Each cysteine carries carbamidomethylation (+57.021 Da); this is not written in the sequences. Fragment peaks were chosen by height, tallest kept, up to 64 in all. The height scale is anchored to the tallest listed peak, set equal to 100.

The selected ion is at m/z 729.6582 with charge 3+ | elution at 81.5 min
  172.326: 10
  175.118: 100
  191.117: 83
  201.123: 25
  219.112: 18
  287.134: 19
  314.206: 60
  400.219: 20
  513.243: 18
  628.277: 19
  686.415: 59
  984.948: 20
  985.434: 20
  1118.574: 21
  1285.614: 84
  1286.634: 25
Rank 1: AFEEACGHPVSFVQDNHSR
Match probability: 90%
Modified residues: only the fixed ones
Calculated mass: 2185.9599 Da
Mass error: -3.3 ppm
Bonds covered: 5 of 18
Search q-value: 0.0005
Protein match: dTDP-4-dehydrorhamnose 3,5-epimerase (rmlC, Q9HU21)
Taxon: Pseudomonas aeruginosa
Measured neutral mass: 2185.953 Da
Marked peaks: 175.118 is y1, 191.117 is a2, 219.112 is b2, 513.243 is y4, 628.277 is y5, 984.948 is y17++, 985.434 is y8-NH3, 1285.614 is y11

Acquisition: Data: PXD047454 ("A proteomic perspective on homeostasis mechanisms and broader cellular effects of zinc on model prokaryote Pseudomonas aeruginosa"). Sample source (organism): Pseudomonas aeruginosa PAO1. Conditions of this sample: material: cells; medium: M9 minimal medium; time: 16 h (mid-log phase). Enzyme used for proteolysis: trypsin. Acquisition instrument: Q Exactive.